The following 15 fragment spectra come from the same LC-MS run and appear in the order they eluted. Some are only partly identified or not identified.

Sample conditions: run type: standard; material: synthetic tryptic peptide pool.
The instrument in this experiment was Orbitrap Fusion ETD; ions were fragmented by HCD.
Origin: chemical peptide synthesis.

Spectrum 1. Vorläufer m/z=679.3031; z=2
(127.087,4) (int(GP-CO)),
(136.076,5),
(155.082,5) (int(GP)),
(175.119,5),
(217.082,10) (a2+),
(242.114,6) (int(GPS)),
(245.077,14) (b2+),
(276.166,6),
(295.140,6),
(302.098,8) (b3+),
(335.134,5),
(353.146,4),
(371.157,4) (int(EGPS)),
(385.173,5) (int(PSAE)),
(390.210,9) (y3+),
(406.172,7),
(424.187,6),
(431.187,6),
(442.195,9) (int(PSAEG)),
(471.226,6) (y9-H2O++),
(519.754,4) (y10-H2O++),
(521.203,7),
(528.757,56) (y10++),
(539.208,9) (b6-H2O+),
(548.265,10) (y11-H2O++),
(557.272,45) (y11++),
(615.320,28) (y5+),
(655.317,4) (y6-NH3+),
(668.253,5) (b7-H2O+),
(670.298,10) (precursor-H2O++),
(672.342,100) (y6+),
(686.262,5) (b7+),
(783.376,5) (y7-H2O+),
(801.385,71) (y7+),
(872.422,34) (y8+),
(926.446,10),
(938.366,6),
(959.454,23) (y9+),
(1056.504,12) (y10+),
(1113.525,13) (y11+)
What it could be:
- DEGPSAEGPQRNT, 99%
Elemental formula: C53H84N18O24
Precursor error: +0.8 ppm

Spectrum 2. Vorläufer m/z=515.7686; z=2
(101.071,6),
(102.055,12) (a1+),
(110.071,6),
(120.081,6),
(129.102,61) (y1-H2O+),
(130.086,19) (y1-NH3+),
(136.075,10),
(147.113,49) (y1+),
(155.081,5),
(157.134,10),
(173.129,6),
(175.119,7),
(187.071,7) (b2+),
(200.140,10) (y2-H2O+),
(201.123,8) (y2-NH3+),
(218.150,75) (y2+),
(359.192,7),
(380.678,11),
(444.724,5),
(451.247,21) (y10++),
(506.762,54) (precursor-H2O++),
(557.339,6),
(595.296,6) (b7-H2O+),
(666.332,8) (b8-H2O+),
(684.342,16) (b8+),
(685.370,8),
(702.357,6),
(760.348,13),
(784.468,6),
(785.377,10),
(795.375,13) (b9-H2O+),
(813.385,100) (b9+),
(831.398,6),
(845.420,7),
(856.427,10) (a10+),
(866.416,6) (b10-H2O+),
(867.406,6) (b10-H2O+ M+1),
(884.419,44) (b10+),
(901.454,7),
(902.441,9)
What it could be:
- EGAARGAAEAK, 99%
Elemental formula: C41H71N15O16
Precursor error: +2.3 ppm

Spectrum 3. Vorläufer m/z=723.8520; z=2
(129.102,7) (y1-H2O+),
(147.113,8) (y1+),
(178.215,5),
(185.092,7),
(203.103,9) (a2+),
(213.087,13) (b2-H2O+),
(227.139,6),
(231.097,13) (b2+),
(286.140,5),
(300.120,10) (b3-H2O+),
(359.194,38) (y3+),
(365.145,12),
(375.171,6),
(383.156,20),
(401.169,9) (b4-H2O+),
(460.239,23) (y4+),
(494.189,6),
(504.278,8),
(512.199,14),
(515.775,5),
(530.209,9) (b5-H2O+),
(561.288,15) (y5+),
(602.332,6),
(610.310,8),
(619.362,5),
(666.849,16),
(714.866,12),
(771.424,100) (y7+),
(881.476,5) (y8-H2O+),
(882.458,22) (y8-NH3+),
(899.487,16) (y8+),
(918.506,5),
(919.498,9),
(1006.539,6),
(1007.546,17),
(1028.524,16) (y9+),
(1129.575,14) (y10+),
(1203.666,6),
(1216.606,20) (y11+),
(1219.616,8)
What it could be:
- ETSTEQPLTTPDK, 99%
Elemental formula: C60H99N15O26
Precursor error: +0.6 ppm

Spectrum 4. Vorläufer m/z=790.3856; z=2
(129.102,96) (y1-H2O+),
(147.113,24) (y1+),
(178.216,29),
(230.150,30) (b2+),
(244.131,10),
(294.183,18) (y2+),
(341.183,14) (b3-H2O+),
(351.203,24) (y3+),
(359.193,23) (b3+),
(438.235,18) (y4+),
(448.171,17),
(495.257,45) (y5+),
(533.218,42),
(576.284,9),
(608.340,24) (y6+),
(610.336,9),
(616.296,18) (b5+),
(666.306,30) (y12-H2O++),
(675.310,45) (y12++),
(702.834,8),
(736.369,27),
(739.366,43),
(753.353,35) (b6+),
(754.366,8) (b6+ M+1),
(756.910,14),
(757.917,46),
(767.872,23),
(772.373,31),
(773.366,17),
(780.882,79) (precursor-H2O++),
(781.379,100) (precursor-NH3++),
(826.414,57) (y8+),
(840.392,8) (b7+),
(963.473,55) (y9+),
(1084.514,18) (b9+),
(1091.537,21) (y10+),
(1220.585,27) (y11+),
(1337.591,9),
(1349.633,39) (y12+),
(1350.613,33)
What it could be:
- TKEEQHSMLGSGFK as its M+1 isotope, 99%
Elemental formula: C67H107N19O23S

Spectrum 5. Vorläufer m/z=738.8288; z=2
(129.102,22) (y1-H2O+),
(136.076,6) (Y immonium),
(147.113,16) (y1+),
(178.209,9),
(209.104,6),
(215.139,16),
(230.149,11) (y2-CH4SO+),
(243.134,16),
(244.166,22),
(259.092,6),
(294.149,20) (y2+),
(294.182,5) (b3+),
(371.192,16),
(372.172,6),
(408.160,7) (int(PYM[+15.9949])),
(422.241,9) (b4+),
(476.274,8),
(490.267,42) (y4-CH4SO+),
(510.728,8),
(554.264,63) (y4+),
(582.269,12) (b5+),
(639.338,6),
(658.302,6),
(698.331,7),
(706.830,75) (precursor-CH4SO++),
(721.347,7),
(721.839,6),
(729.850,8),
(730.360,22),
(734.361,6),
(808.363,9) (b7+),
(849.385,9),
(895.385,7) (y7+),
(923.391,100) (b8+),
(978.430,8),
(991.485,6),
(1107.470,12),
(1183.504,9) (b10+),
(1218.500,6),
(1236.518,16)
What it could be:
- PPVQC[+57.0215]PEDPYM[+15.9949]K, 99%
Elemental formula: C64H97N15O21S2
Precursor error: +0.4 ppm

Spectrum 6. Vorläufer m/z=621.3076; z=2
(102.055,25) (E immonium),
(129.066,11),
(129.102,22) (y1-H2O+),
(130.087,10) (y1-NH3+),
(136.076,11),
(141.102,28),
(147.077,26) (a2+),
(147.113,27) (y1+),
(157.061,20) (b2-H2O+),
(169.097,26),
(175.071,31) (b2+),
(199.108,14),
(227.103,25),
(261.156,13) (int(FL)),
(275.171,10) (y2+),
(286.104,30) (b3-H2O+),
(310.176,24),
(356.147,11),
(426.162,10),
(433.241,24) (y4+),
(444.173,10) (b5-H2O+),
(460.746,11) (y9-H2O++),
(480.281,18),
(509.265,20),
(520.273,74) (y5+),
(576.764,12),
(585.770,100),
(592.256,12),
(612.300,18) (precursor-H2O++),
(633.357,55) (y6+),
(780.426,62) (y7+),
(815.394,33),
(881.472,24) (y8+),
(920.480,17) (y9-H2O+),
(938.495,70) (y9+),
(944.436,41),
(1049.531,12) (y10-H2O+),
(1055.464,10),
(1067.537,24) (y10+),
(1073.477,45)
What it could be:
- SSEGTFLSSAQK, 99%
Elemental formula: C52H84N14O21
Precursor error: +5.7 ppm

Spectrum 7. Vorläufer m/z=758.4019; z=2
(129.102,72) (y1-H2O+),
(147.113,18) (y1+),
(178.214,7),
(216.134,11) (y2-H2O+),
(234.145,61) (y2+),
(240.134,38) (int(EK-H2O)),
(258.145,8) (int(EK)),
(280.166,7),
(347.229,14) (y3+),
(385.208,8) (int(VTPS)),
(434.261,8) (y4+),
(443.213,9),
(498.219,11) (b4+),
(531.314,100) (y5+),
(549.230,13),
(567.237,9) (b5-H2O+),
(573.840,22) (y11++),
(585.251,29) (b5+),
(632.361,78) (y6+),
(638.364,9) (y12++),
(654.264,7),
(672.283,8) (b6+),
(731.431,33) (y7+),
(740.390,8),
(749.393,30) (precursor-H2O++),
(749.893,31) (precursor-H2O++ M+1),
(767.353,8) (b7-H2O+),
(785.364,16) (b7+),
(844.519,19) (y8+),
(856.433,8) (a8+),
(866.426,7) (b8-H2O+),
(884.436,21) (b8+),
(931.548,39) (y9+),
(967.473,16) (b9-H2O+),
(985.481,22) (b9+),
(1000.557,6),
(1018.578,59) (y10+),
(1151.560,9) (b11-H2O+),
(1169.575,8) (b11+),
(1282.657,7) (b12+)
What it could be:
- EE[-18.0106]EKSSLVTPSISK, 40%
- E[-18.0106]EEKSSLVTPSISK, 40%
- EEE[-18.0106]KSSLVTPSISK, 5%
The site of the modification is ambiguous.

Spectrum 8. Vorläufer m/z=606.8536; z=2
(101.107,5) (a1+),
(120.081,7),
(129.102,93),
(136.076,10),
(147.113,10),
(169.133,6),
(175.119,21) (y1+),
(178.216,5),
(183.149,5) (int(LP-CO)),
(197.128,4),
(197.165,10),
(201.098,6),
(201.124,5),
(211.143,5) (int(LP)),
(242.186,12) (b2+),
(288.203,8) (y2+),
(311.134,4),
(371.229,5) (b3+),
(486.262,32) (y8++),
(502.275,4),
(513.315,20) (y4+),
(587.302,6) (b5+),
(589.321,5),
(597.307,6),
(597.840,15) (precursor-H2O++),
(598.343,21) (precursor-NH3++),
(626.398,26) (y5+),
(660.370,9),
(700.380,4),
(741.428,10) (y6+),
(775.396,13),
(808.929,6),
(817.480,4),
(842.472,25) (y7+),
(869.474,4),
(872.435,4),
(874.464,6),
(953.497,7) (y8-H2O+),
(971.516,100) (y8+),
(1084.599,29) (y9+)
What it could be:
- KIETDLPQIR, 99%
Elemental formula: C53H93N15O17
Precursor error: +4.3 ppm

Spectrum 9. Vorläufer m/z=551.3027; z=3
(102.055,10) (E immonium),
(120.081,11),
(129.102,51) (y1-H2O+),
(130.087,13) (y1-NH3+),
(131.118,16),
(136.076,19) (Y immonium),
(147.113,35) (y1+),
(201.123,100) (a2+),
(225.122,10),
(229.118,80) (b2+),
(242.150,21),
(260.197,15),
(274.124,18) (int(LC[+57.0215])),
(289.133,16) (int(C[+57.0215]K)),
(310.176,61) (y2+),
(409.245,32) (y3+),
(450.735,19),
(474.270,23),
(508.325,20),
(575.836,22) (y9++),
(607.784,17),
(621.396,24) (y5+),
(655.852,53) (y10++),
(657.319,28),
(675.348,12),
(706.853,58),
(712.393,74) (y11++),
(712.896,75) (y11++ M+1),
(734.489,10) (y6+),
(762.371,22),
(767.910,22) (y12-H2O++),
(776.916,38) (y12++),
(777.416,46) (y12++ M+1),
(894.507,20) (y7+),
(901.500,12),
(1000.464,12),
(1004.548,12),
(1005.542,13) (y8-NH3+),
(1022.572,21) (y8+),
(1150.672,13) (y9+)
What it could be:
- VELC[+57.0215]KQC[+57.0215]LLVVYK, 99%
Elemental formula: C74H126N18O20S2
Precursor error: +1.5 ppm

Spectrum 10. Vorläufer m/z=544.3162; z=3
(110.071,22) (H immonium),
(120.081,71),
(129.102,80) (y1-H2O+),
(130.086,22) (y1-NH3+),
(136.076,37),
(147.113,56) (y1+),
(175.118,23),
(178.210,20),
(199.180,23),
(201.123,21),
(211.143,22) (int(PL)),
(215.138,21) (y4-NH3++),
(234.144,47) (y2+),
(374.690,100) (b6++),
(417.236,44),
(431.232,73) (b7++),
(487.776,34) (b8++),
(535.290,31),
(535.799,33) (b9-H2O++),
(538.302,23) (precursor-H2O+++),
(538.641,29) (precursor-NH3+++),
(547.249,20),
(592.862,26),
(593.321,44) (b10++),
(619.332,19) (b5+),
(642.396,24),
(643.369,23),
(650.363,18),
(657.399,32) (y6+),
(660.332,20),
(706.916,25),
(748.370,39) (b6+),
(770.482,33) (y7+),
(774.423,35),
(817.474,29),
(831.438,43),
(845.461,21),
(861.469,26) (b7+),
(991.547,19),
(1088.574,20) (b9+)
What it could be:
- ET[-18.0106]LRHEILNPLVSK, 35%
- ETLRHE[-18.0106]ILNPLVSK, 30%
- E[-18.0106]TLRHEILNPLVSK, 20%
The site of the modification is ambiguous.

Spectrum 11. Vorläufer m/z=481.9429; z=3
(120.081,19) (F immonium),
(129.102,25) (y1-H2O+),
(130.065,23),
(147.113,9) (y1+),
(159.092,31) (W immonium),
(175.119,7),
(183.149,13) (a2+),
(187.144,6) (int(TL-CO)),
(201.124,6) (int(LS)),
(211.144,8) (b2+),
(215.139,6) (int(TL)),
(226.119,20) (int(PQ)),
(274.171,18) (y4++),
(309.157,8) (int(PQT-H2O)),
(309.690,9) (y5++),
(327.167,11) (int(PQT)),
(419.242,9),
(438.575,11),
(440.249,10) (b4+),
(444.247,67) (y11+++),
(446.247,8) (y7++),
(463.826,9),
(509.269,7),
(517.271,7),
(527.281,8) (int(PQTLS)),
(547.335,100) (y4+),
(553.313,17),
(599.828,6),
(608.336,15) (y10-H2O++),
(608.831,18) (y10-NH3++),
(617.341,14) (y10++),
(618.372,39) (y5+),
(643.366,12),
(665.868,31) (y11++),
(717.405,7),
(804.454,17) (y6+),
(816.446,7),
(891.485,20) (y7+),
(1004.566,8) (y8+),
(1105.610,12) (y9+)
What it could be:
- LPQTLSWAPRFK, 99%
Elemental formula: C69H106N18O16
Precursor error: +2.4 ppm

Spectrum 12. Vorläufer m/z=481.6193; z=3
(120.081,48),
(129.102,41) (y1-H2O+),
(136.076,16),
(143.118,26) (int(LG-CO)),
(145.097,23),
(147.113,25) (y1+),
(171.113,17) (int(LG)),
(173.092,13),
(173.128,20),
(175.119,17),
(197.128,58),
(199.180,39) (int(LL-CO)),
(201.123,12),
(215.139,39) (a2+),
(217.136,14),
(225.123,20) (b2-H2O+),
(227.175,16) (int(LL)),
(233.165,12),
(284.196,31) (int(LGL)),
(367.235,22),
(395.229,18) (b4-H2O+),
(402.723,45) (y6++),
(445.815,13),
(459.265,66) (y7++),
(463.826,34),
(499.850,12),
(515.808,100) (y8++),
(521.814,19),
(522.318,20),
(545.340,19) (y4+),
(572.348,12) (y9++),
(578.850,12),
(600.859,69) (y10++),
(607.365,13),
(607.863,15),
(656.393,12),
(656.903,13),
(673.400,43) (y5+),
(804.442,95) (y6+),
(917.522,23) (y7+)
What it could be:
- ELGLLIMQERIK, 99%
Elemental formula: C64H115N17O18S
Precursor error: +2.4 ppm

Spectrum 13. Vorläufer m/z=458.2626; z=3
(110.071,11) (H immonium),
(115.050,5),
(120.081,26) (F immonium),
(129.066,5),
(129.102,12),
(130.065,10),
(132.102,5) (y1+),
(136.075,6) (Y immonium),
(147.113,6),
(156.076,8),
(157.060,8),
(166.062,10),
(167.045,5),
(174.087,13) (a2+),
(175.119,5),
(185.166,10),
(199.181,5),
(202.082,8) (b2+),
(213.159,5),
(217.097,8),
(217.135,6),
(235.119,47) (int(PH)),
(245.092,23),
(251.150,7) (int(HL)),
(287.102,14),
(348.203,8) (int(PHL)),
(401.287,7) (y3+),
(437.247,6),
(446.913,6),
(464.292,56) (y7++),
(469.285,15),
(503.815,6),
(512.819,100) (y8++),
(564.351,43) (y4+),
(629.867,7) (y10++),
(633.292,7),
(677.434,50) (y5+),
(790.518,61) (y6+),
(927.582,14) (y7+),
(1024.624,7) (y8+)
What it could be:
- NSFPHLLYRLL, 99%
Elemental formula: C66H101N17O15
Precursor error: -0.2 ppm

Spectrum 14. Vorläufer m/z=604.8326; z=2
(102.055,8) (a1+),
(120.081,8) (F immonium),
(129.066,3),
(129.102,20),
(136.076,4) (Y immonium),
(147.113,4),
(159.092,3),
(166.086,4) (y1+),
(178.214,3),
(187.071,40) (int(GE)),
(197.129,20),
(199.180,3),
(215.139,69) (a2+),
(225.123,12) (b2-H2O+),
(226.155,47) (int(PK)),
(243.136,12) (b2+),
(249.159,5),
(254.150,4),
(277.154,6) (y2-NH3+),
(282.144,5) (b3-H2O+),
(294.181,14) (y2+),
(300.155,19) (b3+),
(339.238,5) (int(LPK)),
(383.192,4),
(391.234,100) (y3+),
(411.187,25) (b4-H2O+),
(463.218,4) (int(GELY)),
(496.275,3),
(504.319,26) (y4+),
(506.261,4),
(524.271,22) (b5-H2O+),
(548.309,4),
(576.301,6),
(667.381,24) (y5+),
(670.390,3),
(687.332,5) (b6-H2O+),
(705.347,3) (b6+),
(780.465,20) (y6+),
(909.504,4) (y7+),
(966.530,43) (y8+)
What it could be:
- EIGELYLPKF, 99%
Elemental formula: C59H89N11O16
Precursor error: +1.5 ppm

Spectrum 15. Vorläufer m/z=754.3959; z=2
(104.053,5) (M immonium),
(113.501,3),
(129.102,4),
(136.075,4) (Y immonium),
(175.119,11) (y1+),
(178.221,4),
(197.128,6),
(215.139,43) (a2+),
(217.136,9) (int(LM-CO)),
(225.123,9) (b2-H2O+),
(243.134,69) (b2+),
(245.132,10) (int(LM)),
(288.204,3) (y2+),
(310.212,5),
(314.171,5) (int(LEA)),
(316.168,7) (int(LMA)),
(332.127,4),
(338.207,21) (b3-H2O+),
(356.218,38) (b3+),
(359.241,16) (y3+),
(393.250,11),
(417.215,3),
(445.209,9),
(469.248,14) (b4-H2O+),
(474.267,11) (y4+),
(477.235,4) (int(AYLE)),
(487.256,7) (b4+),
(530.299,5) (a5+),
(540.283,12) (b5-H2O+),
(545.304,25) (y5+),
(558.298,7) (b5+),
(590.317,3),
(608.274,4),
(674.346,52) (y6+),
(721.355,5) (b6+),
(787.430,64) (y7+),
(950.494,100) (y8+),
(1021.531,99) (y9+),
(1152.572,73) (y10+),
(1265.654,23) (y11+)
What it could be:
- ELLMAYLEADALR, 99%
Elemental formula: C67H110N16O21S
Precursor error: +1.3 ppm